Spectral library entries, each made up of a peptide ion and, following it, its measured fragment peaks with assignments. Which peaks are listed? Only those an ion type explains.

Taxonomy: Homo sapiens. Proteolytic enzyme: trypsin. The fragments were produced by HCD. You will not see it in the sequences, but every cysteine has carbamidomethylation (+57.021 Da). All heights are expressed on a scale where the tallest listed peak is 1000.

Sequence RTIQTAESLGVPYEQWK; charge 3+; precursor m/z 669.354
#1 mz 129.10 intens 130 = y1-H2O
#2 mz 130.09 intens 42 = y1-NH3
#3 mz 136.08 intens 140 = immonium Y
#4 mz 147.11 intens 133 = y1
#5 mz 173.13 intens 178 = int SL-CO
#6 mz 201.12 intens 93 = int SL
#7 mz 230.11 intens 104 = int QT
#8 mz 425.71 intens 562 = y6++
#9 mz 435.23 intens 112 = b8-H2O++
#10 mz 444.23 intens 154 = b8++
#11 mz 520.28 intens 43 = b10-H2O++
#12 mz 529.29 intens 44 = b10++
#13 mz 671.39 intens 130 = b6
#14 mz 753.36 intens 94 = y5
#15 mz 800.44 intens 148 = b7
#16 mz 850.41 intens 1000 = y6
#17 mz 869.45 intens 197 = b8-H2O
#18 mz 887.46 intens 208 = b8
#19 mz 949.47 intens 76 = y7
#20 mz 1000.54 intens 42 = b9
#21 mz 1006.50 intens 208 = y8
#22 mz 1057.57 intens 587 = b10
#23 mz 1128.63 intens 102 = a11
#24 mz 1156.65 intens 155 = b11
P(correct): 99%

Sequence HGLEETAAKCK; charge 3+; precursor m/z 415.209
#1 mz 102.06 intens 593 = immonium E
#2 mz 110.07 intens 811 = immonium H
#3 mz 129.10 intens 1000 = y1-H2O
#4 mz 130.09 intens 302 = y1-NH3
#5 mz 147.11 intens 363 = y1
#6 mz 195.09 intens 160 = b2
#7 mz 253.64 intens 106 = y4++
#8 mz 289.13 intens 93 = y2-H2O
#9 mz 289.16 intens 265 = y5++
#10 mz 307.14 intens 651 = y2
#11 mz 308.17 intens 333 = b3
#12 mz 339.68 intens 284 = y6++
#13 mz 409.21 intens 267 = prec-H2O+++
#14 mz 435.24 intens 124 = y3
#15 mz 437.21 intens 726 = b4
#16 mz 506.27 intens 641 = y4
#17 mz 553.77 intens 117 = y10++
#18 mz 566.26 intens 680 = b5
#19 mz 577.31 intens 425 = y5
#20 mz 649.29 intens 287 = b6-H2O
#21 mz 678.36 intens 111 = y6
P(correct): 99%

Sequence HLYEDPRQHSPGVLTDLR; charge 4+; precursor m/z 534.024
#1 mz 110.07 intens 491 = immonium H
#2 mz 136.08 intens 89 = immonium Y
#3 mz 155.08 intens 135 = int PG
#4 mz 175.12 intens 275 = y1
#5 mz 223.15 intens 407 = a2
#6 mz 251.15 intens 606 = b2
#7 mz 254.15 intens 82 = int PGV
#8 mz 288.20 intens 1000 = y2
#9 mz 396.20 intens 130 = b3-H2O
#10 mz 435.75 intens 103 = y8++
#11 mz 504.28 intens 294 = y4
#12 mz 519.28 intens 191 = int PRQH
#13 mz 606.31 intens 209 = int PRQHS
#14 mz 617.36 intens 357 = y5
#15 mz 658.28 intens 585 = b5
#16 mz 716.43 intens 90 = y6
#17 mz 773.45 intens 267 = y7
#18 mz 870.50 intens 234 = y8
P(correct): 99%

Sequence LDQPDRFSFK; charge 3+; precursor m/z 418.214
#1 mz 101.07 intens 192 = immonium Q
#2 mz 120.08 intens 510 = immonium F
#3 mz 129.10 intens 447 = y1-H2O
#4 mz 130.09 intens 389 = y1-NH3
#5 mz 147.11 intens 393 = y1
#6 mz 201.12 intens 213 = a2
#7 mz 229.12 intens 132 = b2
#8 mz 244.09 intens 231 = int DQ
#9 mz 294.18 intens 129 = y2
#10 mz 342.69 intens 80 = y5++
#11 mz 381.21 intens 71 = y3
#12 mz 448.73 intens 550 = y7++
#13 mz 503.76 intens 430 = y8-H2O++
#14 mz 504.25 intens 390 = y8-NH3++
#15 mz 512.76 intens 66 = y8++
#16 mz 570.28 intens 173 = y9++
#17 mz 603.29 intens 135 = int PDRFS
#18 mz 684.38 intens 158 = y5
#19 mz 750.36 intens 171 = int PDRFSF
#20 mz 799.41 intens 125 = y6
#21 mz 878.45 intens 98 = y7-H2O
#22 mz 896.46 intens 1000 = y7
P(correct): 99%